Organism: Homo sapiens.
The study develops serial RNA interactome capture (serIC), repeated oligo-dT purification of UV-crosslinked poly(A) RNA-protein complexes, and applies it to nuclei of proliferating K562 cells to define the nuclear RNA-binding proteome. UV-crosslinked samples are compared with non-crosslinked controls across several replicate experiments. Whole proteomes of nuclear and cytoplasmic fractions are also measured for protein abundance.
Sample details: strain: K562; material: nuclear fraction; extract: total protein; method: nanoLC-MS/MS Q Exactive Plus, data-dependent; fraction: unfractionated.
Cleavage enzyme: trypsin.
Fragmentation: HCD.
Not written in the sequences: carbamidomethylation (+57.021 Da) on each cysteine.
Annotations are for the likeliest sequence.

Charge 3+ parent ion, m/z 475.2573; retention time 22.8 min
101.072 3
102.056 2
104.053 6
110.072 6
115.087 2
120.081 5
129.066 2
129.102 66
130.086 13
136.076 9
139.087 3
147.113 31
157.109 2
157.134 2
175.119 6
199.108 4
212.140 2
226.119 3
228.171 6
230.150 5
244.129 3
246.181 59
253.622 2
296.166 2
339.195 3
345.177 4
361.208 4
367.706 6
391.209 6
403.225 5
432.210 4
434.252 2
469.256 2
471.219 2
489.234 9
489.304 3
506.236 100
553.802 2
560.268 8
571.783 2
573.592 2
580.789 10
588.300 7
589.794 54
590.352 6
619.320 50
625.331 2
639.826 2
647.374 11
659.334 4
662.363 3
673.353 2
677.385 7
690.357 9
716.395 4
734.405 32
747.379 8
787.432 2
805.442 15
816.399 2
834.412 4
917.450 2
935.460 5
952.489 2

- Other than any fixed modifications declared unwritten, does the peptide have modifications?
  No, there is none to report.

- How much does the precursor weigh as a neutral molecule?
  With 1.00728 as the proton mass, (m/z − 1.00728) × 3 = 1422.750 Da.

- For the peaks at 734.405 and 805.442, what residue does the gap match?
  A gap of 71.037 fits alanine (A), residue mass 71.037.

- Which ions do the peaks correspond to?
  int AG-CO = 101.072; int AG = 129.066; y1-H2O+ = 129.102; y1-NH3+ = 130.086; imm(Y) = 136.076; y1+ = 147.113; int TK-H2O = 212.140; y2-H2O+ = 228.171; int TK = 230.150; int KD = 244.129; y2+ = 246.181; b4++ = 253.622; y6++ = 339.195; int TKD = 345.177; y3+ = 361.208; y7++ = 367.706; b3+ = 391.209; y8++ = 403.225; int STKD = 432.210; precursor-H2O+++ = 469.256; y4+ = 489.304; b4+ = 506.236; b11-H2O++ = 580.789; b11++ = 589.794; y5+ = 590.352; b5+ = 619.320; y12-H2O++ = 625.331; a6+ = 662.363; y6+ = 677.385; b6+ = 690.357; y7-H2O+ = 716.395; y7+ = 734.405; b7+ = 747.379; y8-H2O+ = 787.432; y8+ = 805.442; b8-H2O+ = 816.399; b8+ = 834.412; b9-H2O+ = 917.450; b9+ = 935.460

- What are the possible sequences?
  RAYDIAGSTKDVK [confident, 99%]